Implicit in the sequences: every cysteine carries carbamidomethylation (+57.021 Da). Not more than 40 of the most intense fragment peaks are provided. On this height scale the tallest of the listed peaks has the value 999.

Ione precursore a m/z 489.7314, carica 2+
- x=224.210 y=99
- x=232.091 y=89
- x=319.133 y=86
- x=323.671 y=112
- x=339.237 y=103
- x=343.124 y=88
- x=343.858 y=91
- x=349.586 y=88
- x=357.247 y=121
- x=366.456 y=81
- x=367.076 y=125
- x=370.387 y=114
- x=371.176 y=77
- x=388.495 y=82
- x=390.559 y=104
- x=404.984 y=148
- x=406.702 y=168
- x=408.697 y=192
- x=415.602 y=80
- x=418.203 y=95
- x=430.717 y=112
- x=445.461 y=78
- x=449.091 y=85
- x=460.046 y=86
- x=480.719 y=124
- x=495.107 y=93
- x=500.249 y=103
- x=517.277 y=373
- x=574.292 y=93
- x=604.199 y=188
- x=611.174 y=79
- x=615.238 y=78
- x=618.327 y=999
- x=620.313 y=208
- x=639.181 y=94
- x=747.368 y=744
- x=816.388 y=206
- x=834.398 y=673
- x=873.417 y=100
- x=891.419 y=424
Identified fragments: y3 +PLK (357.247), y4 +C (517.277), y5 +T (618.327), y6 +E (747.368), y7 +S (834.398), y8 +G (891.419), b3 +SGS (232.091), y3-H2O (339.237), y4-NH3 (500.249), y7-H2O (816.388), y7-H2O^2+ (408.697), y8-H2O (873.417), b4-H2O (343.124), b6-H2O (604.199), p-H2O^2+ (480.719)
Rank 1: SGSETCPLK
Estimated confidence: 99%
Next best: none close
Modified residues: only the fixed ones
Formula: C39H67N11O16S
Calculated mass: 977.4488 Da
Error: -0.6 ppm
From protein: NACHT, LRR and PYD domains-containing protein 9 (NLRP9, Q288C4)
Species: Bos taurus
Neutral mass: 977.448 Da
Stretches of unproven order: P7-K9

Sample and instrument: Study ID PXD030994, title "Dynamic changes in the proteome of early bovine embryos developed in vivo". The sample was prepared from Bos taurus. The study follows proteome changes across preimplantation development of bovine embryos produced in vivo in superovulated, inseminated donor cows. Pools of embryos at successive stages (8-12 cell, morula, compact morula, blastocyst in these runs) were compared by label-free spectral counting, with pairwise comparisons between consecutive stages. Enzyme used for proteolysis: trypsin. Spectrometer: timsTOF Pro.